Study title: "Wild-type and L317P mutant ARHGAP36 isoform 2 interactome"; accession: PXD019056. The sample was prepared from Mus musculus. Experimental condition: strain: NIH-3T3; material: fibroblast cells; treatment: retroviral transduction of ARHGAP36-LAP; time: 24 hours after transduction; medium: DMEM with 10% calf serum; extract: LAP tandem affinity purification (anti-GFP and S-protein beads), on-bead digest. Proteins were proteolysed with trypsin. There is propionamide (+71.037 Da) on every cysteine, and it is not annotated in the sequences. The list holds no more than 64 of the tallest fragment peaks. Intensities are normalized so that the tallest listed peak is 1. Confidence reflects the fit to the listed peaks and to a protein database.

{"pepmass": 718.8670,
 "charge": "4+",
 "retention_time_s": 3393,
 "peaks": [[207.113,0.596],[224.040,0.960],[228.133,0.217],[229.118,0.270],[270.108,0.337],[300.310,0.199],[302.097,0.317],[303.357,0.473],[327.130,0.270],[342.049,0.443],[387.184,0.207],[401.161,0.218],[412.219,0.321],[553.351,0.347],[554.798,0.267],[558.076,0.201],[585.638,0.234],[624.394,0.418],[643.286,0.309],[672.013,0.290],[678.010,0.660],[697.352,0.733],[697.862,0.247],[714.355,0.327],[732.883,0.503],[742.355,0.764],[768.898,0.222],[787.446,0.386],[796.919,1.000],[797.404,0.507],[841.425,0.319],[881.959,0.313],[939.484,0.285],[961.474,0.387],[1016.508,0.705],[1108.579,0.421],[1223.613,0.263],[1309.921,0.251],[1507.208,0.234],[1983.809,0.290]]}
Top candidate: EVVDEGLVPGDGLGAAGLDSSFYAHLKR [0.90]
Mods: none | Chemical formula: C127H198N34O42 | Monoisotopic mass: 2871.4403 Da | Mass error: -0.5 ppm | Intensity explained: 59% | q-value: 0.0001 | Protein's organism: Mus musculus | Stretches of unproven order: E1-V2, V3-L7, P9-G10, G12-L13, G14-A15, G17-L18, S20-F22, H25-R28
Peak annotations: 228.133 -> internal GLG; 229.118 -> b2; 270.108 -> internal PGD; 302.097 -> internal DEG; 327.130 -> internal PGDG; 401.161 -> internal VDEG; 553.351 -> y4; 554.798 -> y9++; 624.394 -> y5; 678.010 -> y20+++; 697.352 -> y12++; 714.355 -> p-H2O++++; 732.883 -> y13++; 742.355 -> b7; 787.446 -> y6; 796.919 -> y15++; 841.425 -> b8; 881.959 -> y17++; 939.484 -> y18++; 1016.508 -> y20++; 1108.579 -> y9; 1223.613 -> y10